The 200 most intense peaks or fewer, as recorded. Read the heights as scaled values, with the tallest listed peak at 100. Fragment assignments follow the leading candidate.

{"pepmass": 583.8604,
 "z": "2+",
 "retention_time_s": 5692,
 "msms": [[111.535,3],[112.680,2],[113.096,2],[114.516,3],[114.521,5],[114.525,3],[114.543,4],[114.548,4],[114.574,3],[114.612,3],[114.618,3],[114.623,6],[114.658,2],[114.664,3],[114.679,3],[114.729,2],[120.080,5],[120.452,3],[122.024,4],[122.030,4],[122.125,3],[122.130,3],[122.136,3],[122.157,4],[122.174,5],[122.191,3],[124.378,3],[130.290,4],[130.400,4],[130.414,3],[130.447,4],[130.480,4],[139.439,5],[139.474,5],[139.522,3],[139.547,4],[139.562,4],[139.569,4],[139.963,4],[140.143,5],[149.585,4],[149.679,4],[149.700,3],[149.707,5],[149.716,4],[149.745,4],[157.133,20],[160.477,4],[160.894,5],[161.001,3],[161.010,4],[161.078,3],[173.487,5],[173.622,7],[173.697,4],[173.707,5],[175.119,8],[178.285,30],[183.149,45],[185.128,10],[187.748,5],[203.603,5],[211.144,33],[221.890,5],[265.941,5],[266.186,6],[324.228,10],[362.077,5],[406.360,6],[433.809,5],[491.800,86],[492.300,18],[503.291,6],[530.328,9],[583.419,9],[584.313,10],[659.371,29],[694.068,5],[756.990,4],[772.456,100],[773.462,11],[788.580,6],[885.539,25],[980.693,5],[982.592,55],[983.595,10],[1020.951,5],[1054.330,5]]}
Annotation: 175.119: y1 +R, 530.328: y4 +ELL, 659.371: y5 +E, 772.456: y6 +L, 885.539: y7 +I, 982.592: y8 +P, 491.800: y8(2+), 185.128: b2 +AL, 157.133: a2, 183.149: int(LP-CO), 211.144: int(LP), 324.228: int(LPI), 492.300: y8(2+) isotope, 773.462: y6 isotope, 983.595: y8 isotope
Ranked matches:
* ALPILEELLR | confident, 99%
Molecular formula: C54H95N13O15 | Error: -0.7 ppm | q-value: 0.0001 | From protein: Protein O-mannosyl-transferase TMTC3 (TMTC3, Q6ZXV5) | Location: 722-731 | Taxon: Homo sapiens | Measured neutral mass: 1165.706 Da | Stretches of unproven order: A1-L2, E7-L9

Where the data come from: Species: Homo sapiens. Sample conditions: strain: U2OS; material: cells; genotype: overexpression of TMEM55B-GFP; extract: GFP immunoprecipitation, gel bands. The protease here was trypsin. How were the spectra acquired? On Orbitrap Fusion Lumos, using HCD.